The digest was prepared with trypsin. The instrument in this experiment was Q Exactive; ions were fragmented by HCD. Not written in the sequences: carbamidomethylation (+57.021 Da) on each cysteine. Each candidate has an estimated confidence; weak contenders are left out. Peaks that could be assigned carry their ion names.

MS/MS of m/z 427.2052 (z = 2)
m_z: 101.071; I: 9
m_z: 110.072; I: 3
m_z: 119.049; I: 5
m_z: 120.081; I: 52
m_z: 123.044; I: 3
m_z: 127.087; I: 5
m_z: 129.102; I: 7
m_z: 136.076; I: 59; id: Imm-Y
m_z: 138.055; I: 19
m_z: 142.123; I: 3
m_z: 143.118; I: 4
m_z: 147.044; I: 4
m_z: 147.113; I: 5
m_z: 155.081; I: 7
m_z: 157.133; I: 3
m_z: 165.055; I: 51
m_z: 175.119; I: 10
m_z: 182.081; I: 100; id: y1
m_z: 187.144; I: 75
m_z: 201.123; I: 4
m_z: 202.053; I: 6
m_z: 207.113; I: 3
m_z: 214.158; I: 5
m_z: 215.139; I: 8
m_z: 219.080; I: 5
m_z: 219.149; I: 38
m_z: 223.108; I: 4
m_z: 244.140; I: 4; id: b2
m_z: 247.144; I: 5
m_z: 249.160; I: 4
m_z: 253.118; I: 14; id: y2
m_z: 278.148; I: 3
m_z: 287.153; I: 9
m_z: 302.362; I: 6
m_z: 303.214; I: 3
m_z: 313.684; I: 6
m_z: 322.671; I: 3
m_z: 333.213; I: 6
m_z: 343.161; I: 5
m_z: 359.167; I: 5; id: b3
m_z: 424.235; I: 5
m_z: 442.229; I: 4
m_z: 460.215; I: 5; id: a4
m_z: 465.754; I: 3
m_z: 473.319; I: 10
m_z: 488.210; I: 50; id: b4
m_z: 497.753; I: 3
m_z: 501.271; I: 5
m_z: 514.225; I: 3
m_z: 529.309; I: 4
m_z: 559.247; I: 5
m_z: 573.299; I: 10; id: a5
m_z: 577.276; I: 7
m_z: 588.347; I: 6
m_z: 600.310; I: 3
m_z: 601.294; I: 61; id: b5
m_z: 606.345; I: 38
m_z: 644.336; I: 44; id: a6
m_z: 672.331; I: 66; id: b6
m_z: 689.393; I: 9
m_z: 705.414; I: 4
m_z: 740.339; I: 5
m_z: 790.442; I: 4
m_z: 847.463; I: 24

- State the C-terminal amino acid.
  That is tyrosine (Y).

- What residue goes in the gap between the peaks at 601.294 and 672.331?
  The peaks are 71.037 apart, matching alanine (A) with residue mass 71.037.

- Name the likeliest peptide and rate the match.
  * SRDELAY - 98%

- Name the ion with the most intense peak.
  Identity of m/z 182.081: y1 - the last residue (Y), charge 1+.

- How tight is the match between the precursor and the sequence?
  The theoretical m/z is 427.2061, which gives an error of -2.2 ppm.

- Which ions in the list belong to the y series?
  y1 and y2.

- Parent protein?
  ABC transporter ATP-binding protein (JBJ86_02285, A0AAN5T0K1), residues 235 to 241 (shared; other genes: 5).